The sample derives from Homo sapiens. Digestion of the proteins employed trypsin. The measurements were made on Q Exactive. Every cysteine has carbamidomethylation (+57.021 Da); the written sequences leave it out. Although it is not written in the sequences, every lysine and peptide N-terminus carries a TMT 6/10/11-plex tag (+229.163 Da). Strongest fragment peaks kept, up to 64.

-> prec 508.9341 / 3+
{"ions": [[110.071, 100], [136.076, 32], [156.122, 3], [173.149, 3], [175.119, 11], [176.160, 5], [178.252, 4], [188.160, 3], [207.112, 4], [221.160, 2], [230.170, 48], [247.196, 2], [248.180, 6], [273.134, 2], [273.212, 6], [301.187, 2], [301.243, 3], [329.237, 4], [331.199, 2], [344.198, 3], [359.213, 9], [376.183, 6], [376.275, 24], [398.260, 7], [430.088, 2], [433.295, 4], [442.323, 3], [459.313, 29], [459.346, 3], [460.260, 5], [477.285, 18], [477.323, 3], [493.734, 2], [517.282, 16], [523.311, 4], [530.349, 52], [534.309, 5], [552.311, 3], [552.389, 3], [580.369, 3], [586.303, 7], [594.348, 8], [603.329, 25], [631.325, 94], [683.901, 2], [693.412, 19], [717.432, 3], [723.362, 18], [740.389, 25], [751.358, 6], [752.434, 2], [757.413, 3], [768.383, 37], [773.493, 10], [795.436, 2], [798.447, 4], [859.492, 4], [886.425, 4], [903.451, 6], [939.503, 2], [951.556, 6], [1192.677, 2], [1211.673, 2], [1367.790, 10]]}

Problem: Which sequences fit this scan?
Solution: ETGNHYAM(ox)K (confidence 99%)

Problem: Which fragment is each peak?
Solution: 110.071 = H immonium; 631.325 = b4; 530.349 = y3-CH4SO; 230.170 = intact tag; 768.383 = b5; 136.076 = Y immonium; 459.313 = y2-CH4SO; 740.389 = y4-NH3; 603.329 = a4; 376.275 = y1; 693.412 = y4-CH4SO; 517.282 = b3; 359.213 = b1; 594.348 = y3; 751.358 = b5-NH3; 376.183 = b5-NH3^2; 460.260 = b2; 523.311 = y2; 757.413 = y4

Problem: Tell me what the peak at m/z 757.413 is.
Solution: That's y4 at m/z 757.413, in other words the last 4 residues (YAMK), charge 1+.

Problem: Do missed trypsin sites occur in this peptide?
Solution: It has none.

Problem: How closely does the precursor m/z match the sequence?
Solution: Compared with the calculated m/z (508.9342), the error amounts to -0.2 ppm.

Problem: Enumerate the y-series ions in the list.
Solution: y1, y2, y3 and y4.